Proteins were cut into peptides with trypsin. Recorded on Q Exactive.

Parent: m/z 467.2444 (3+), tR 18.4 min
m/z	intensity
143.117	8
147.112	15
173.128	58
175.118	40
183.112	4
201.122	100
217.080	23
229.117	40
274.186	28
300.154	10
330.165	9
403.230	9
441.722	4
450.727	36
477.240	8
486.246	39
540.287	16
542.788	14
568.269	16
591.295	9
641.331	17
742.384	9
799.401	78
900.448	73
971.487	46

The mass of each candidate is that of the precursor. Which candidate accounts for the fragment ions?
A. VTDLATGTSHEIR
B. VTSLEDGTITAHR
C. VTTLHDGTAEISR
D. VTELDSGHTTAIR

Candidate A. The b and y ions that match come to 10 for A, 2 for B, 2 for C and 3 for D.

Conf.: very strong, 99%
Explained peaks:
m/z 173.128: a2
m/z 175.118: y1
m/z 183.112: b2-H2O
m/z 201.122: b2
m/z 217.080: TD internal
m/z 229.117: DL internal
m/z 300.154: DLA internal
m/z 330.165: TDL internal
m/z 441.722: y8-H2O++
m/z 450.727: y8++
m/z 477.240: y9-H2O++
m/z 486.246: y9++
m/z 542.788: y10++
m/z 591.295: y11-H2O++
m/z 641.331: y5
m/z 742.384: y6
m/z 799.401: y7
m/z 900.448: y8
m/z 971.487: y9